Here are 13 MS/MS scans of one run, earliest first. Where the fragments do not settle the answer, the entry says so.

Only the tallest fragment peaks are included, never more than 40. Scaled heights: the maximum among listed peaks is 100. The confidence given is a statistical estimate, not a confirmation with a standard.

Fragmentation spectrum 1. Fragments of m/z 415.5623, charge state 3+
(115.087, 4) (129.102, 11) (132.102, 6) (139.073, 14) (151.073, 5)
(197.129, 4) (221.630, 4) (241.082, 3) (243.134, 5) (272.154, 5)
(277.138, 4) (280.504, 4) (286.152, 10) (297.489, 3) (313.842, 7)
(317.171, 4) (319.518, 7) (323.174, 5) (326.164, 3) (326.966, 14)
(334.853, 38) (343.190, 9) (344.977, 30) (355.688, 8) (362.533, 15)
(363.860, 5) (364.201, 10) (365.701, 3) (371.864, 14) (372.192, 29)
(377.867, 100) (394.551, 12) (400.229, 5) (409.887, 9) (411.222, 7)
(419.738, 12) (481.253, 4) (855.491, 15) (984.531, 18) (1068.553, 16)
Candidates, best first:
#1 RERERKEEL - almost certain
Calculated mass: 1243.6633 Da; Error: +1.4 ppm; Protein: U1 small nuclear ribonucleoprotein 70 kDa (SNRNP70, P08621); Observed mass: 1243.665 Da
Peaks accounted for:
132.102 → y1 +L
286.152 → b2 +RE
221.630 → b3++ +R
364.201 → b5++ +ER
855.491 → b6 +K
984.531 → b7 +E
243.134 → y2-H2O
355.688 → b5-NH3++
419.738 → b6-NH3++
409.887 → parent-NH3+++

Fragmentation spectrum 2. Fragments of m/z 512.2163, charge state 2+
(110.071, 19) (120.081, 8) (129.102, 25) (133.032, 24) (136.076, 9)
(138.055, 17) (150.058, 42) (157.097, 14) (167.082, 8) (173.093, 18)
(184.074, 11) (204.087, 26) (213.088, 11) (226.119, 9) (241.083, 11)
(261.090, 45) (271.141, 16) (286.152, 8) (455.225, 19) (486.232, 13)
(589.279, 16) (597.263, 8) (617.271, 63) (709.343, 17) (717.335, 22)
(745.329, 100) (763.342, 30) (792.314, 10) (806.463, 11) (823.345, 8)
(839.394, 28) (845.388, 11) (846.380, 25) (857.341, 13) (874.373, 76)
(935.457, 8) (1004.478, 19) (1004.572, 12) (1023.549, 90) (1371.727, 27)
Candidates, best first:
#1 AEREMQEM - almost certain
Calculated mass: 1022.4161 Da; Error: +1.9 ppm; Protein: UV-stimulated scaffold protein A (UVSSA, Q2YD98); Observed mass: 1022.418 Da
Peaks accounted for:
150.058 → y1 +M
823.345 → y6
486.232 → b4
617.271 → b5 +M
745.329 → b6 +Q
874.373 → b7 +E
261.090 → y2-H2O
857.341 → b7-NH3
173.093 → a2
589.279 → a5
717.335 → a6
846.380 → a7

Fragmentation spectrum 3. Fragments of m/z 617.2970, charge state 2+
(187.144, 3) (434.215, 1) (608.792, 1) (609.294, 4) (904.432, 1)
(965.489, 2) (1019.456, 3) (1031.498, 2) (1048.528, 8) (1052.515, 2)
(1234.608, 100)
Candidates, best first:
#1 TLDHRLNDSY - highly likely
Calculated mass: 1232.5786 Da; Error: +0.7 ppm; Observed mass: 1232.579 Da
Peaks accounted for:
904.432 → y7
1019.456 → y8 +D
965.489 → b8
1052.515 → b9 +S
187.144 → a2
608.792 → parent-NH3++

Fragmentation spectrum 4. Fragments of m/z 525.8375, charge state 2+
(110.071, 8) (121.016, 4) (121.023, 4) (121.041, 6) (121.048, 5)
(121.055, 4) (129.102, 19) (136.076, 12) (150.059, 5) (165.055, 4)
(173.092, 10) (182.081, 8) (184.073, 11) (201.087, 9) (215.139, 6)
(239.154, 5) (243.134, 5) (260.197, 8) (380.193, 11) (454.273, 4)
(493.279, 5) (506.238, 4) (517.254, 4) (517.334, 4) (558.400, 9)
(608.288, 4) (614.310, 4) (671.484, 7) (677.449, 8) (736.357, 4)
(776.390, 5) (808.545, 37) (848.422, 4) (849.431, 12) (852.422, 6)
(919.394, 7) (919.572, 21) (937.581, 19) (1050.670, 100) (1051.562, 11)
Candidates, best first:
#1 IEHLIGKKL - almost certain
Calculated mass: 1049.6597 Da; Error: +0.7 ppm; Protein: Probable ATP-dependent RNA helicase DDX47 (DDX47, Q9H0S4); Observed mass: 1049.660 Da
Peaks accounted for:
260.197 → y2 +KL
558.400 → y5 +IGK
671.484 → y6 +L
808.545 → y7 +H
937.581 → y8 +E
243.134 → b2 +IE
380.193 → b3 +H
493.279 → b4 +L
919.572 → b8
215.139 → a2
1050.670 → parent
110.071 → imm. H

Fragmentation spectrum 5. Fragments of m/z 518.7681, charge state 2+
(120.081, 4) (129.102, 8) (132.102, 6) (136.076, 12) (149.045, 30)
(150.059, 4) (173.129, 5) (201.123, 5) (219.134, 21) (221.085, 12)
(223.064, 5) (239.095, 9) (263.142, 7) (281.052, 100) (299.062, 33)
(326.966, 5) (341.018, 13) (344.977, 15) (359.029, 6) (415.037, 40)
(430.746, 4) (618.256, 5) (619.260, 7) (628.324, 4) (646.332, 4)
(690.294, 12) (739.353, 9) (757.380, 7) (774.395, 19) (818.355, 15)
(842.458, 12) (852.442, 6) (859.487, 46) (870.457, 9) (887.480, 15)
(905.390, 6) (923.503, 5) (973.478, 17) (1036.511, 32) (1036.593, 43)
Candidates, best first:
#1 REKMTQIM - highly likely
Calculated mass: 1035.5205 Da; Error: +1.1 ppm; Observed mass: 1035.522 Da
Peaks accounted for:
150.059 → y1 +M
263.142 → y2 +I
646.332 → b5
774.395 → b6 +Q
887.480 → b7 +I
628.324 → b5-H2O
870.457 → b7-NH3
859.487 → a7

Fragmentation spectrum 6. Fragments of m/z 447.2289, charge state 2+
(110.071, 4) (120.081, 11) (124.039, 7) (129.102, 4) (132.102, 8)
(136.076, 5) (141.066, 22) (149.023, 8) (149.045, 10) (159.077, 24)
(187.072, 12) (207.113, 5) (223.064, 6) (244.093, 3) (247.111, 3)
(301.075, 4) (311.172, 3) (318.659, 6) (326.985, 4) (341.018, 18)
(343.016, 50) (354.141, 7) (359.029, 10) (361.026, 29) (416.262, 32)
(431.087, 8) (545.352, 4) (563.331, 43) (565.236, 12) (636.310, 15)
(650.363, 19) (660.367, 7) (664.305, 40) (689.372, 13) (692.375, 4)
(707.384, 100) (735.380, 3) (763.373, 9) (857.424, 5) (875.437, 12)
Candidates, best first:
#1 GEGSFGRAL - almost certain
Calculated mass: 892.4403 Da; Error: +3.3 ppm; Protein: Serine/threonine-protein kinase Nek3 (NEK3, P51956); Observed mass: 892.443 Da
Peaks accounted for:
132.102 → y1 +L
416.262 → y4 +GRA
563.331 → y5 +F
650.363 → y6 +S
707.384 → y7 +G
187.072 → b2 +GE
244.093 → b3 +G
689.372 → y7-H2O
159.077 → a2
120.081 → imm. F

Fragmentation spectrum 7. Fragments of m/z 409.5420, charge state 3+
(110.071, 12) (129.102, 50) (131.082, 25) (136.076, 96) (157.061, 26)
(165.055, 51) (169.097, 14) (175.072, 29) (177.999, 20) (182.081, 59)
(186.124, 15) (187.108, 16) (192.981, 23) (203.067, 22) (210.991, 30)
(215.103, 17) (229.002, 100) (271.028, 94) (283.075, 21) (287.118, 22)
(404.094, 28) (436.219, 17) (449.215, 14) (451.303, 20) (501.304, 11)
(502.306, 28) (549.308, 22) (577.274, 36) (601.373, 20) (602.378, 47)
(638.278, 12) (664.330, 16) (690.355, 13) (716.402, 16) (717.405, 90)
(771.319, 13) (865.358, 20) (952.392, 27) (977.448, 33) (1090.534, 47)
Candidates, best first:
#1 REYAGLLHHM - highly likely
Calculated mass: 1225.6026 Da; Error: +1.3 ppm; Protein: Tyrosine-protein kinase Fes/Fps (FES, P07332); Observed mass: 1225.604 Da
Peaks accounted for:
287.118 → y2 +HM
449.215 → b3 +REY
577.274 → b5 +AG
690.355 → b6 +L
110.071 → imm. H
136.076 → imm. Y

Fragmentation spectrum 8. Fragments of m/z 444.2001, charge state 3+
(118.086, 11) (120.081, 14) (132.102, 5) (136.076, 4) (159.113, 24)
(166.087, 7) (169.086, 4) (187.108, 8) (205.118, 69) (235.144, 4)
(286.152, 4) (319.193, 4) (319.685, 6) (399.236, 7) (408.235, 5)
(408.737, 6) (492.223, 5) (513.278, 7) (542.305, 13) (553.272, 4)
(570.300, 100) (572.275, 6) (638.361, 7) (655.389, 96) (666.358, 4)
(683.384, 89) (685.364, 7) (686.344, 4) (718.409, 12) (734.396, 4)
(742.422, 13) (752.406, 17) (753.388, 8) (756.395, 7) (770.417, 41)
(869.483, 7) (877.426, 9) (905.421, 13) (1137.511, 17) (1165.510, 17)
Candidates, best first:
#1 RYGDQREMEF - highly likely
Calculated mass: 1329.5772 Da; Error: +1.0 ppm; Protein: 3'-5' RNA helicase YTHDC2 (YTHDC2, Q9H6S0); Observed mass: 1329.578 Da
Peaks accounted for:
166.087 → y1 +F
492.223 → b4
905.421 → b7 +QRE
1165.510 → b9 +ME
877.426 → a7
1137.511 → a9
120.081 → imm. F
136.076 → imm. Y

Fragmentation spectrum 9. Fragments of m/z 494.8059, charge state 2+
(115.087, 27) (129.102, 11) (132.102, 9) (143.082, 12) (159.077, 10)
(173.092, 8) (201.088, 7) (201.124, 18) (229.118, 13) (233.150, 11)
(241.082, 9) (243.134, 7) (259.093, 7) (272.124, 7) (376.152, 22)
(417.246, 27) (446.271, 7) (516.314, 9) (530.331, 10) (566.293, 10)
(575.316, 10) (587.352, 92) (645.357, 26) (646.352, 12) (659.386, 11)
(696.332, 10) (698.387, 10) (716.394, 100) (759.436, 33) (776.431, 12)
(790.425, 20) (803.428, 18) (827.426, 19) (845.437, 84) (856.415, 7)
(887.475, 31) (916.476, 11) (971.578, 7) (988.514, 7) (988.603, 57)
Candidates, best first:
#1 KDVSVKVTL - about even
Observed mass: 987.597 Da
Peaks accounted for:
132.102 → y1 +L
233.150 → y2 +T
988.603 → parent
Looks chimeric with: AAEEGLREL, charge 2, m/z 494.26; its peaks: b2 143.082, b3 272.124, y3 417.246, y4 530.331, y5 587.352, y6 716.394, y7 845.437, b8 856.415, y8 916.476

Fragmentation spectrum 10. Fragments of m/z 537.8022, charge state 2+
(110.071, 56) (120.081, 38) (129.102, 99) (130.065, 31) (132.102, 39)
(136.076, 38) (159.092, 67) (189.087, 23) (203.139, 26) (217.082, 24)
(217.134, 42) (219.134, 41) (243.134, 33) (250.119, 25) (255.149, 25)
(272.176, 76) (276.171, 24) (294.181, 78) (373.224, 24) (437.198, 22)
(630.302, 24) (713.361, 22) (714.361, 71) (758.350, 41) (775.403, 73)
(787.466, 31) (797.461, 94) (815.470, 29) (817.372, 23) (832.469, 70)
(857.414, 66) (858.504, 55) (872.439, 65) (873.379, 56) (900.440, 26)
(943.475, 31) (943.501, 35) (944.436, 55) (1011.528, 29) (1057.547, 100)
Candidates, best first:
#1 IEHEILHAL - highly likely
Calculated mass: 1073.5869 Da; Error: +2.7 ppm; Protein: Meprin A subunit alpha (MEP1A, Q16819); Observed mass: 1073.590 Da
Peaks accounted for:
132.102 → y1 +L
203.139 → y2 +A
832.469 → y7
243.134 → b2 +IE
943.501 → b8
110.071 → imm. H

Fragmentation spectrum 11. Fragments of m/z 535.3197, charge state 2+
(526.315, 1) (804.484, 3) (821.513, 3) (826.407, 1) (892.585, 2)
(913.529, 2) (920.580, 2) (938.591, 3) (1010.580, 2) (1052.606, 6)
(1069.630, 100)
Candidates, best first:
#1 RPRLALNVM - highly likely
Calculated mass: 1068.6226 Da; Error: +2.1 ppm; Protein: Lipid scramblase CLPTM1L (CLPTM1L, Q96KA5); Observed mass: 1068.625 Da
Peaks accounted for:
913.529 → y8
821.513 → b7
920.580 → b8 +V
804.484 → b7-NH3
892.585 → a8
526.315 → parent-H2O++
1069.630 → parent

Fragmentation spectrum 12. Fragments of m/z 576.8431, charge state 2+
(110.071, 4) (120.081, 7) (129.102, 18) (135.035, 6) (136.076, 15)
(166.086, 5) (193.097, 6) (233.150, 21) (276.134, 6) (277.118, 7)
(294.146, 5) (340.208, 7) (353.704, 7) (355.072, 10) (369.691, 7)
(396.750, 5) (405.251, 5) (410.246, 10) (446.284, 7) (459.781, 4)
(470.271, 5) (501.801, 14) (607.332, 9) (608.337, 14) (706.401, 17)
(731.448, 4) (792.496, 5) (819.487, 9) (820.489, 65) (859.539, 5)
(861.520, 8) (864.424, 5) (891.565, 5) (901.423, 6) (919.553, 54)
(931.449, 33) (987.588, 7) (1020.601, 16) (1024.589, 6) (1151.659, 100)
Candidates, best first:
#1 KYIINVKQF - highly likely
Calculated mass: 1151.6703 Da; Error: +1.2 ppm; Protein: 26S proteasome regulatory subunit 7 (PSMC2, P35998); Observed mass: 1151.672 Da
Peaks accounted for:
166.086 → y1 +F
294.146 → y2 +Q
861.520 → y7
1024.589 → y8 +Y
405.251 → b3 +KYI
731.448 → b6 +INV
859.539 → b7 +K
276.134 → y2-H2O
277.118 → y2-NH3
120.081 → imm. F
136.076 → imm. Y
Looks chimeric with: AEIRHVLVTL, charge 2, m/z 575.85; its peaks: y2 233.150, b4 470.271, b5 607.332, b6 706.401, b7 819.487

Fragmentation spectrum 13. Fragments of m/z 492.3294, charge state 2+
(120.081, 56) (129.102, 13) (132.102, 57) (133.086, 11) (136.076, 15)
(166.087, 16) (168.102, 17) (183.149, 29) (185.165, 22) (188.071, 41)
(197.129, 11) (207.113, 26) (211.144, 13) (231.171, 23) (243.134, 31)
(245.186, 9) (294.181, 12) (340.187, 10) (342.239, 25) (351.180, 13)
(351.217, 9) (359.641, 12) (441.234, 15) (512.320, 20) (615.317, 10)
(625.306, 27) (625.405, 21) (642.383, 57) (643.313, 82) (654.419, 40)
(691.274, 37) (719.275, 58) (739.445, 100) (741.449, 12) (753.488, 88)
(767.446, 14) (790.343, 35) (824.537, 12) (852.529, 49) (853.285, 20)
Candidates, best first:
#1 KELIGLVVL - highly likely
Calculated mass: 982.6427 Da; Error: +1.6 ppm; Protein: Piwi-like protein 1 (PIWIL1, Q96J94); Observed mass: 982.644 Da
Peaks accounted for:
132.102 → y1 +L
231.171 → y2 +V
654.419 → b6
753.488 → b7 +V

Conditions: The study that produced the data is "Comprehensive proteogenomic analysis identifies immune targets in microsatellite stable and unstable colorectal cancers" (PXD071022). Sampled organism(s): Homo sapiens. Recorded for this sample: material: primary tumor tissue (large intestine); clinical group: colorectal adenocarcinoma; extract: HLA class I peptides (W6/32 immunoprecipitation). A protease was not used on the sample before the peptides were measured. Data were collected on Orbitrap Ascend.